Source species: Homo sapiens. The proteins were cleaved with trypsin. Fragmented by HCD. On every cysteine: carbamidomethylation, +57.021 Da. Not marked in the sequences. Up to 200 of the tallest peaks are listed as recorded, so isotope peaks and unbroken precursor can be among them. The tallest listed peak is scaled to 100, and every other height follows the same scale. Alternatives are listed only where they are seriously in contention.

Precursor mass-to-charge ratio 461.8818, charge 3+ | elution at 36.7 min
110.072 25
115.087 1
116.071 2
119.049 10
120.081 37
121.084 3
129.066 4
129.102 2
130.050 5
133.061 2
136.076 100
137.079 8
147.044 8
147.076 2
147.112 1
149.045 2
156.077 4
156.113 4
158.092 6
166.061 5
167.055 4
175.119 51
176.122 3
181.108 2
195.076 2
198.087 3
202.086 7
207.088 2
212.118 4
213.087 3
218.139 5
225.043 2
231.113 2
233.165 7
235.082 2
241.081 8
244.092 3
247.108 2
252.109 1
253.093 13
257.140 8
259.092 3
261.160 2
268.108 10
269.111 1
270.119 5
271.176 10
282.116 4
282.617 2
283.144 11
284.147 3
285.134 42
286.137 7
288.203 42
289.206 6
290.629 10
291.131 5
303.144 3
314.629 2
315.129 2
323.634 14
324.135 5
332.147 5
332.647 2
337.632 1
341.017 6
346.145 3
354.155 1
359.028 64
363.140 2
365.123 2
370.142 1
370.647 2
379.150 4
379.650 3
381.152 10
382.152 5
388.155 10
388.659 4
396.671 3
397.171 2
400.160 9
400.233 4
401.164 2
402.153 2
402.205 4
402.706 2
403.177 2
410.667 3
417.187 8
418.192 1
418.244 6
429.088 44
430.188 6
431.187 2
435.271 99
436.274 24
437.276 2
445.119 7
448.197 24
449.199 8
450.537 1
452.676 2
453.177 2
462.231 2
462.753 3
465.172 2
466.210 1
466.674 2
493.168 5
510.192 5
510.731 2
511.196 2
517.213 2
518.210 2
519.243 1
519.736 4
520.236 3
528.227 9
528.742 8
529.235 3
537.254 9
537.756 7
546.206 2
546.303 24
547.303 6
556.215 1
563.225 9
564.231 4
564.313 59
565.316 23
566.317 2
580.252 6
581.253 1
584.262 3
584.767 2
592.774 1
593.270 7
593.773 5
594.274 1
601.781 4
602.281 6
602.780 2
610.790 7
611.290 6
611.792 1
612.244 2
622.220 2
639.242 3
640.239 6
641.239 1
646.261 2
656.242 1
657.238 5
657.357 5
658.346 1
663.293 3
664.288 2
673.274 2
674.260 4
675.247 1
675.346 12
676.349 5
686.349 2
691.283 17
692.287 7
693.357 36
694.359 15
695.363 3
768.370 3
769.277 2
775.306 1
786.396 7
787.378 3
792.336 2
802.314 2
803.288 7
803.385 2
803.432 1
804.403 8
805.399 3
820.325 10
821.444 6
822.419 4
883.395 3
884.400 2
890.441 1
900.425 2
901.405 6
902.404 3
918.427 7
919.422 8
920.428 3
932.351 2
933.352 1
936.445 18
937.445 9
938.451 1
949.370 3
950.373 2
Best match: YFHN[Deamidated]QEEFLR - confident
PTMs: deamidation on N4
Elemental formula: C64H86N16O19
Monoisotopic mass: 1382.6255 Da
Mass error: -1.4 ppm
Backbone bonds with an ion: 9 of 9
Neutral mass: 1382.624 Da
Residues whose order the peaks leave open: none
Assignments:
mz,ion
110.072,Imm-H
120.081,Imm-F
121.084,Imm-F+i
136.076,Imm-Y
137.079,Imm-Y+i
158.092,y1-NH3
175.119,y1
176.122,y1+i
218.139,y3^2
233.165,int FL-CO
241.081,int EE-H2O
244.092,int N[Deamidated]Q
253.093,int HN[Deamidated]
257.140,int FH-CO
259.092,int EE
261.160,int FL
271.176,y2-NH3
282.116,b4^2
282.617,b4^2+i
283.144,a2
284.147,a2+i
285.134,int FH
286.137,int FH+i
288.203,y2
289.206,y2+i
337.632,b5-NH3^2
346.145,b5^2
381.152,int HN[Deamidated]Q
382.152,int HN[Deamidated]Q+i
400.160,int FHN[Deamidated]
401.164,int FHN[Deamidated]+i
402.153,b6-NH3^2
402.205,y6-H2O^2
402.706,y6-H2O^2+i
410.667,b6^2
418.244,y3-NH3
430.188,b3-H2O
431.187,b3-H2O+i
435.271,y3
436.274,y3+i
437.276,y3+2i
448.197,b3
449.199,b3+i
466.674,b7-NH3^2
510.192,int HN[Deamidated]QE
511.196,int HN[Deamidated]QE+i
519.243,int EEFL
528.742,y8-NH3^2
537.254,y8^2
537.756,y8^2+i
546.303,y4-H2O
547.303,y4-H2O+i
563.225,b4
564.231,b4+i
564.313,y4
565.316,y4+i
566.317,y4+2i
601.781,y9-H2O^2
602.281,y9-NH3^2
602.780,y9-NH3^2+i
610.790,y9^2
611.290,y9^2+i
611.792,y9^2+2i
663.293,a5
673.274,b5-H2O
674.260,b5-NH3
675.346,y5-H2O
676.349,y5-H2O+i
691.283,b5
692.287,b5+i
693.357,y5
694.359,y5+i
695.363,y5+2i
792.336,a6
802.314,b6-H2O
820.325,b6
918.427,y7-H2O
919.422,y7-NH3
920.428,y7-NH3+i
936.445,y7
937.445,y7+i
938.451,y7+2i
949.370,b7
950.373,b7+i